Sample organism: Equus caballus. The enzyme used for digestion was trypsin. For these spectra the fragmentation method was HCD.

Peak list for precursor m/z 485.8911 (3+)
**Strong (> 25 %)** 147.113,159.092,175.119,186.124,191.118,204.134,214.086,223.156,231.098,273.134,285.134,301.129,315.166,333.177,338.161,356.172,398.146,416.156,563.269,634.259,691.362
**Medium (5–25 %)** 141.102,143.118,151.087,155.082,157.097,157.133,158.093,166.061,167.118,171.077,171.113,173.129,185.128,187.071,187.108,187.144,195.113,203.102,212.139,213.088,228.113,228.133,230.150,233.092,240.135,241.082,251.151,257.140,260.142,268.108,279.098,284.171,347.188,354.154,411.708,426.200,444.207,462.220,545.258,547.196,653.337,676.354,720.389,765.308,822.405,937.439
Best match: AFHYDMKTEEGK [99%]
PTMs: none; Theoretical neutral mass: 1454.6500 Da; Cleavages seen: 9 of 11; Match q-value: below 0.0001; From protein: Pantetheinase (VNN1, F6Z129); Location: 288-299
Peak identities:
y2	204.13
y5	563.27
int(HYD)	416.16
y3-H2O	315.17
a2	191.12
y1	147.11
b3	356.17
int(HY)	301.13
y3	333.18
int(FH)	285.13
y5-H2O²⁺	273.13
b3-H2O	338.16
b5	634.26
y6	691.36
y2-H2O	186.12
int(TE)	231.10
y4-H2O	444.21
y4	462.22
int(TE-CO)	203.10
int(TE-H2O)	213.09
y2-NH3	187.11
int(FH-CO)	257.14
int(HYDM)	547.20
int(MK)	260.14
int(YD)	279.10
y8	937.44
y5-H2O	545.26
y7	822.41
y7²⁺	411.71
b6	765.31
int(EG)	187.07
int(KT-H2O)	212.14
int(KT)	230.15